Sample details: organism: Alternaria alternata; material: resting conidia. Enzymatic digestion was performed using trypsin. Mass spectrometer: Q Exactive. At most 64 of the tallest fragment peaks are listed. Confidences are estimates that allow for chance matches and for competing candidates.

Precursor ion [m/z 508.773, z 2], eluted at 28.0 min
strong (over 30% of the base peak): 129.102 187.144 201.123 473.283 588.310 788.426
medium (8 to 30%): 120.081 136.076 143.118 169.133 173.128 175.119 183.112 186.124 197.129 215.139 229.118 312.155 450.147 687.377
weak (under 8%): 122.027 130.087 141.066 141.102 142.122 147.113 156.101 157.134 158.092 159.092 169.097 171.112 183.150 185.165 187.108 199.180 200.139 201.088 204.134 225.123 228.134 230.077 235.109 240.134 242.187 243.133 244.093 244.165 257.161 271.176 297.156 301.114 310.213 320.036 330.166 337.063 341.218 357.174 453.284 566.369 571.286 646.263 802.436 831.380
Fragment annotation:
ion	m/z
a2	201.123
internal IT-28	187.144
y5	473.283
y6	588.310
y8	788.426
y1	175.119
b2	229.118
internal IT	215.139
internal IT-18	197.129
b3-18	312.155
y7	687.377
y2-17	271.176
internal DGGA	301.114
b3	330.166
y1-17	158.092
internal DGG	230.077
y6-17	571.286
Candidates, best first:
1) DITVDGGALR, probability 99%
Chemical formula: C42H73N13O16
Share of listed intensity explained: 54%
Bonds covered: 5 of 9
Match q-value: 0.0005
Observed mass: 1015.531 Da